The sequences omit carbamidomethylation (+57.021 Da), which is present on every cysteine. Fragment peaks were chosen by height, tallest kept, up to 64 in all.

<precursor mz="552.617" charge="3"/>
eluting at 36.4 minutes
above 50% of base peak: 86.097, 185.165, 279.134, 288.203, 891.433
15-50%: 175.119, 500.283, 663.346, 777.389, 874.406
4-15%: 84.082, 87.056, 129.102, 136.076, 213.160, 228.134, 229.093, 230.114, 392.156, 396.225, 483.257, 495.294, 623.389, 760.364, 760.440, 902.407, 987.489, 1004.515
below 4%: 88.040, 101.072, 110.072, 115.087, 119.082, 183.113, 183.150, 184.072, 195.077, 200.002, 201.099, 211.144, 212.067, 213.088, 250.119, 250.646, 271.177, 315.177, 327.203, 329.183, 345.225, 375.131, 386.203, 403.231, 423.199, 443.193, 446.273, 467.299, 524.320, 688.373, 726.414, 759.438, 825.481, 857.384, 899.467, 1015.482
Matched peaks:
288.203 → y2
86.097 → Imm-L/I
175.119 → y1
230.114 → b2
87.056 → Imm-N
271.177 → y2-NH3
899.467 → y8
213.088 → b2-NH3
688.373 → y6
446.273 → y4
329.183 → b3
345.225 → y3
88.040 → Imm-D
101.072 → Imm-Q
Candidates, best first:
#1 TQVIEADPNNQTGLR: 0.99
Formula: C68H114N22O26 | Calculated monoisotopic mass: 1654.8275 Da | Bonds covered: 8 of 14 | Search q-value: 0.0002 | Order not fixed by the main ion series: T1-Q2, I4-D7, P8-N9, N10-Q11
Further peaks fit a co-eluting peptide: VINNYPDIR [z=2] - b2 213.160, b3 327.203, y3 403.231, y4 500.283, y5 663.346, y6 777.389, y7 891.433, y8 1004.515

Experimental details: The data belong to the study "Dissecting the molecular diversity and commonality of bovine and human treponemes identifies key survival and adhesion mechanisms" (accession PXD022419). Sample conditions: organism: Treponema phagedenis; material: cell pellet. The peptides come from proteins digested with trypsin. Spectra were acquired on Q Exactive.